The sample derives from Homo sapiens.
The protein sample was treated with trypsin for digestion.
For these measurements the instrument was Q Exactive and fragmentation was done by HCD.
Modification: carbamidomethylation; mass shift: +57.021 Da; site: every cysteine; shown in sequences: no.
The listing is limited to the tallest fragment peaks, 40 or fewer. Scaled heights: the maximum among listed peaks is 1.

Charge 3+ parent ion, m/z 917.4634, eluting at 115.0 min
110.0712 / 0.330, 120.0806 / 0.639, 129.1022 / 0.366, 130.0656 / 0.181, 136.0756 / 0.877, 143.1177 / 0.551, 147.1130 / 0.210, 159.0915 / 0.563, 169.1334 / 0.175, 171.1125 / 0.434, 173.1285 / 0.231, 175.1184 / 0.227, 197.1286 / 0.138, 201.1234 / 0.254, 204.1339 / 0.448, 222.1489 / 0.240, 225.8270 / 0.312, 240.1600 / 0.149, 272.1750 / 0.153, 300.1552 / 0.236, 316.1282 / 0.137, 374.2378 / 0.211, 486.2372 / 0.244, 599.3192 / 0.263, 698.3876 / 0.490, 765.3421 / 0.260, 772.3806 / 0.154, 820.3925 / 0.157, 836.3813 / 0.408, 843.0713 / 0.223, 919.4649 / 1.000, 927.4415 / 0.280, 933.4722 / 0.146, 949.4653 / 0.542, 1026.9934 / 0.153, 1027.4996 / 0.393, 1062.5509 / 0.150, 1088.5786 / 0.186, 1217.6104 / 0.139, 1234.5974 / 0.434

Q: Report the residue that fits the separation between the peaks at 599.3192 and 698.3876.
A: Here the gap is 99.0684, a match for valine (V) with its residue mass of 99.0684.

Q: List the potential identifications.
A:
  GLEWLVSLYNNNLN[+0.9840]GILADEM[+15.9949]GLGK - 0.95

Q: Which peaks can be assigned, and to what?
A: 136.08 [imm(Y)] | 159.09 [imm(W)] | 143.12 [a2] | 949.47 [y9] | 698.39 [b6] | 204.13 [y2] | 171.11 [b2] | 1234.60 [y12] | 836.38 [y8] | 129.10 [y1-H2O] | 599.32 [b5] | 765.34 [y7] | 201.12 [internal SL] | 486.24 [b4] | 300.16 [b3] | 173.13 [internal SL-CO] | 374.24 [y4] | 147.11 [y1] | 772.38 [y8-CH4SO] | 1026.99 [y19(2+)] | 1062.55 [y10] | 1217.61 [y22-NH3(2+)] | 316.13 [internal EW]

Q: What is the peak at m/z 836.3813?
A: m/z 836.3813 represents y8, namely the last 8 residues (ADEMGLGK), charge 1+.

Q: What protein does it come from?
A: SWI/SNF-related matrix-associated actin-dependent regulator of chromatin subfamily A member 4 (SMARCA4, P51532), residues 761 to 785.

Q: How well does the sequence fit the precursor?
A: Calculated m/z 917.4617 implies an error of +1.8 ppm.

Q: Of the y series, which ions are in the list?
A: y1, y2, y4, y7, y8, y9, y10, y12 and y19.